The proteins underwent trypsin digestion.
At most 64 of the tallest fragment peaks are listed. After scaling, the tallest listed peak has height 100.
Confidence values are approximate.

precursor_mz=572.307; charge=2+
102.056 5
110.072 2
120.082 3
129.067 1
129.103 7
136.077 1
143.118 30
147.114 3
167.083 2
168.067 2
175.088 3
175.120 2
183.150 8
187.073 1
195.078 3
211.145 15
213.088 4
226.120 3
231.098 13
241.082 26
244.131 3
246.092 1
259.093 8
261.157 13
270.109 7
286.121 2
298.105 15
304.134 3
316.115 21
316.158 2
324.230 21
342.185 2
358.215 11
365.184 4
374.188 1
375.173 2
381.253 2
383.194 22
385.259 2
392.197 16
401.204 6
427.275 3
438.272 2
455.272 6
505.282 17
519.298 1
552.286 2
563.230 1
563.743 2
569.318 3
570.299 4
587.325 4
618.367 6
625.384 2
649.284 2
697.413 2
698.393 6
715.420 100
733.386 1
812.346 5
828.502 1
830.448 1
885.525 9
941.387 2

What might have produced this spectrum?
EEGIPLLMNK
Reliability: near certain, 99%
Could also be: n/a

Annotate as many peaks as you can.
mz,ion
102.056,a1
129.103,y1-H2O
147.114,y1
183.150,IP-CO internal
187.073,EG internal
211.145,IP internal
231.098,a2
241.082,b2-H2O
244.131,y2-NH3
246.092,MN internal
259.093,b2
261.157,y2
298.105,b3-H2O
316.115,b3
324.230,IPL internal
358.215,y6^2
374.188,y3-H2O
375.173,y3-NH3
381.253,GIPL internal
392.197,y3
455.272,PLLM internal
505.282,y4
618.367,y5
698.393,y6-NH3
715.420,y6
828.502,y7
885.525,y8

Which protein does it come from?
Probable 2-methylcitrate dehydratase (PDH1, Q12428), residues 464 to 473.

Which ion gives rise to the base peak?
The annotation at m/z 715.420 is y6, which stands for the last 6 residues (PLLMNK), charge 1+.

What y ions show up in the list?
y1, y2, y3, y4, y5, y6, y7 and y8.

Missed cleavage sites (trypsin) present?
No missed cleavages.